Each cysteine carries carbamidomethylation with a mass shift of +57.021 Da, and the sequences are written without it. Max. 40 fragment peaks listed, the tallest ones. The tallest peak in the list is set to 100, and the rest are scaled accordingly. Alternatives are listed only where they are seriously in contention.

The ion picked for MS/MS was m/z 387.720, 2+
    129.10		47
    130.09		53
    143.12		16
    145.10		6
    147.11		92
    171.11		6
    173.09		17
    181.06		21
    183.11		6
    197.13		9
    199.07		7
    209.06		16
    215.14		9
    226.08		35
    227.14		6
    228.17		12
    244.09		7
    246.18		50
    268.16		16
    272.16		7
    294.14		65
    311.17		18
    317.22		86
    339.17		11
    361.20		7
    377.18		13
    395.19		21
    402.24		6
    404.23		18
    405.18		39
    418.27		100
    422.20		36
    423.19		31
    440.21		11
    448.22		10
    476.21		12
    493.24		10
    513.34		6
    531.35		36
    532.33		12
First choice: ENLTAVK (prob. 0.99)
Mods: none; Matched intensity: 62%; Backbone bonds with an ion: 5 of 6; Source protein: Putative ankyrin repeat domain-containing protein 26-like protein (ANKRD26P1, Q6NSI1); Protein positions: 206-212; Organism: Homo sapiens; Precursor neutral mass: 773.425 Da
Fragment matches: 129.10 [y_1-H2O], 130.09 [y_1-NH3], 143.12 [int. AV-CO], 145.10 [int. TA-CO], 147.11 [y_1], 171.11 [int. AV], 173.09 [int. TA], 197.13 [int. LT-H2O], 215.14 [int. LT], 226.08 [b_2-H2O], 228.17 [y_2-H2O], 244.09 [b_2], 246.18 [y_2], 272.16 [int. TAV], 317.22 [y_3], 339.17 [b_3-H2O], 418.27 [y_4], 440.21 [b_4-H2O], 513.34 [y_5-H2O], 531.35 [y_5]

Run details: The sample derives from Homo sapiens. The digest was prepared with trypsin. These are HCD spectra.